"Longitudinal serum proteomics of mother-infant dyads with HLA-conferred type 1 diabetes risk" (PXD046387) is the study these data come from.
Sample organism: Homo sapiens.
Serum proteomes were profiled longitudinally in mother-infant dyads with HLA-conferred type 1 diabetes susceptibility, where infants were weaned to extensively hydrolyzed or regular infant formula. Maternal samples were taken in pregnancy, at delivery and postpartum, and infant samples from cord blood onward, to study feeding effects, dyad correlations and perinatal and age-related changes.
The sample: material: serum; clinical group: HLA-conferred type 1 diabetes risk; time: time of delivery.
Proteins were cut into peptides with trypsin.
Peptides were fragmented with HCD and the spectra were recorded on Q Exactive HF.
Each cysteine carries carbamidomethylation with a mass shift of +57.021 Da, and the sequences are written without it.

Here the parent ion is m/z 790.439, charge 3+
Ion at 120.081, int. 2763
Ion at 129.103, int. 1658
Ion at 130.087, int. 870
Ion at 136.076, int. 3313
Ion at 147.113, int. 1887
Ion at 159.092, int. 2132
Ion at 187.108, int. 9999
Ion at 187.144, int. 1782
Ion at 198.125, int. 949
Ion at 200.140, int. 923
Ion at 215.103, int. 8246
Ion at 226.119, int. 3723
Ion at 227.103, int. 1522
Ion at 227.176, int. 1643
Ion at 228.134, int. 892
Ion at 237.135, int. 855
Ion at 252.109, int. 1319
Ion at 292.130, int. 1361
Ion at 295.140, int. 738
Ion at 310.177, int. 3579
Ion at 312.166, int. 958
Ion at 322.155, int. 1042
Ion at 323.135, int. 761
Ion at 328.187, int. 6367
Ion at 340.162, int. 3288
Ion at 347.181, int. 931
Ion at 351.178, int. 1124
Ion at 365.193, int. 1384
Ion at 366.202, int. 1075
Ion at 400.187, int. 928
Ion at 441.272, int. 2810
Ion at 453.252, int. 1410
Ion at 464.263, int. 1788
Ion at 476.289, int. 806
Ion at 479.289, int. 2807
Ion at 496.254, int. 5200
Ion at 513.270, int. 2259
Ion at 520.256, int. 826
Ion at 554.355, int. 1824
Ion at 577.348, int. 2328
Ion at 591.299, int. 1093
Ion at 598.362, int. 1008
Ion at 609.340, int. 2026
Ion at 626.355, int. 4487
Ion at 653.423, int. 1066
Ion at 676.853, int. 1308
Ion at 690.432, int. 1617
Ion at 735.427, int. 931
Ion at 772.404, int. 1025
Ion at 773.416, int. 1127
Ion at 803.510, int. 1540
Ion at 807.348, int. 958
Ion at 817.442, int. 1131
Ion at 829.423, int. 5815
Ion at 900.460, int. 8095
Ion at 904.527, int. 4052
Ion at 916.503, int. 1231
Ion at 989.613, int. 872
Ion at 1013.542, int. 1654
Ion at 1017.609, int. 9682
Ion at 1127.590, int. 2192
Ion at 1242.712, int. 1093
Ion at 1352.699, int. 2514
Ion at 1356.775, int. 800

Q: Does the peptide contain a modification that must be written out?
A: Negative.

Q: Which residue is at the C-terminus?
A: Lysine, written K.

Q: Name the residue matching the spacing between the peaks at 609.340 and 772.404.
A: The distance between the peaks is 163.064, which fits the residue mass of tyrosine (Y), 163.063.

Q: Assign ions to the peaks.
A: 147.113 is y1 +K, 310.177 is y2 +Y, 496.254 is y3 +W, 609.340 is y4 +I, 772.404 is y5 +Y, 829.423 is y6 +G, 900.460 is y7 +A, 1013.542 is y8 +L, 1127.590 is y9 +N, 1352.699 is y11 +PQ, 676.853 is y11(2+), 215.103 is b2 +DV, 328.187 is b3 +L, 441.272 is b4 +L, 554.355 is b5 +L, 653.423 is b6 +V, 904.527 is b8 +HN, 1017.609 is b9 +L, 1242.712 is b11 +PQ, 1356.775 is b12 +N, 735.427 is b13(2+) +L, 129.103 is y1-18, 130.087 is y1-17, 187.108 is a2, 989.613 is a9, 198.125 is int PQ-28, 200.140 is int NL-28, 226.119 is int PQ, 227.176 is int LL, 228.134 is int NL, 237.135 is int VH, 252.109 is int HN, 292.130 is int AGY, 340.162 is int PQN, 351.178 is int VHN, 365.193 is int HNL, 464.263 is int LVHN, 520.256 is int GYIW, 136.076 is imm. Y, 159.092 is imm. W

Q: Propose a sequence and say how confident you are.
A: DVLLLVHNLPQNLAGYIWYK
Estimated confidence: 99%